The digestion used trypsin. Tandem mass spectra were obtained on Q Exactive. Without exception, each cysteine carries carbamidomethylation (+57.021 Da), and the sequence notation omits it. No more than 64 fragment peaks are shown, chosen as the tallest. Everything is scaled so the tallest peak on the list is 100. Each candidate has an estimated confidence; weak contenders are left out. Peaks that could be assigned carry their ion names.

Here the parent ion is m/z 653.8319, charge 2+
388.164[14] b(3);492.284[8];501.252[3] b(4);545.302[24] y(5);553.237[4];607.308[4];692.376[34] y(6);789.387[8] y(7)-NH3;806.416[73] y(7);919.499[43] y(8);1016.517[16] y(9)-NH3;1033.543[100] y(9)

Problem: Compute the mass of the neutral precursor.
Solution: 1305.649 Da, where the mass equals 2 times (m/z − 1.00728).

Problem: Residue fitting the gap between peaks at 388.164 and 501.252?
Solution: Delta = 113.088; match: leucine or isoleucine (L/I) (residue mass 113.084).

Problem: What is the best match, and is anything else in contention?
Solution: SWNLNFGELAR (near certain, 99%)

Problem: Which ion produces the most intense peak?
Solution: The annotation at m/z 1033.543 is y(9), which stands for the last 9 residues (NLNFGELAR), charge 1+.

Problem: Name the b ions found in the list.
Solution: b3 and b4.

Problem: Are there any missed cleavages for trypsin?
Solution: No missed sites.

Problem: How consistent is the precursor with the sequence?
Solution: The theoretical m/z is 653.8306, which gives an error of +2.0 ppm.